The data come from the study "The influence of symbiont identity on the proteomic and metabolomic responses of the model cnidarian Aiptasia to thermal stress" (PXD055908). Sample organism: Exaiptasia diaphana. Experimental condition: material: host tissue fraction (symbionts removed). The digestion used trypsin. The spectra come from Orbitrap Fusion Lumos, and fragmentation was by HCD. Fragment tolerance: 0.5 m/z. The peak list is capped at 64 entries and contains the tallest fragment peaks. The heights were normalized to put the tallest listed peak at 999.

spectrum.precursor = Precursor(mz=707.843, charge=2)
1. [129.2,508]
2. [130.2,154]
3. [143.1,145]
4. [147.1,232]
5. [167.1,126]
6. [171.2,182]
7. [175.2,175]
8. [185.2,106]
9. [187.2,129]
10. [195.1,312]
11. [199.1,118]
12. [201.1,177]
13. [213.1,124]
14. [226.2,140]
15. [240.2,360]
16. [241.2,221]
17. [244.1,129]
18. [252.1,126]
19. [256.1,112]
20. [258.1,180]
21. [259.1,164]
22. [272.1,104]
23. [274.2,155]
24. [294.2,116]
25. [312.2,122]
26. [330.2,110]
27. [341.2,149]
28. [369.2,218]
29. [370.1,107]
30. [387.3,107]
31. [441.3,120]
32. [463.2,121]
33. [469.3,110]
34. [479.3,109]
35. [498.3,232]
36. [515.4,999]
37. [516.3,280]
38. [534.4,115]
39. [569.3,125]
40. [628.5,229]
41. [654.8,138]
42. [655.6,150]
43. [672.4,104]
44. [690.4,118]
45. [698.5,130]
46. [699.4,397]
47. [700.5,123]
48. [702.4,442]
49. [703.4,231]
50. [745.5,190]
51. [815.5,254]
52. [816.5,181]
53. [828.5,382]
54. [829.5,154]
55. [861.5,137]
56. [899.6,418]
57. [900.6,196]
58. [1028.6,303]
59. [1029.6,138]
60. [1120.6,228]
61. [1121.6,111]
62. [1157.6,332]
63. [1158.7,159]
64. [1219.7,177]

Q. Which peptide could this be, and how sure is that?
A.
1) EQEEAEAIPVGSR: 99%

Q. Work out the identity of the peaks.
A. [(175.2, "y1"), (240.2, "b2-H2O"), (258.1, "b2"), (369.2, "b3-H2O"), (387.3, "b3"), (498.3, "b4-H2O"), (515.4, "y5"), (516.3, "b4"), (569.3, "b5-H2O"), (628.5, "y6"), (828.5, "y8"), (829.5, "y8 isotope"), (899.6, "y9"), (900.6, "y9 isotope"), (1028.6, "y10"), (1029.6, "y10 isotope"), (1157.6, "y11"), (1158.7, "y11 isotope")]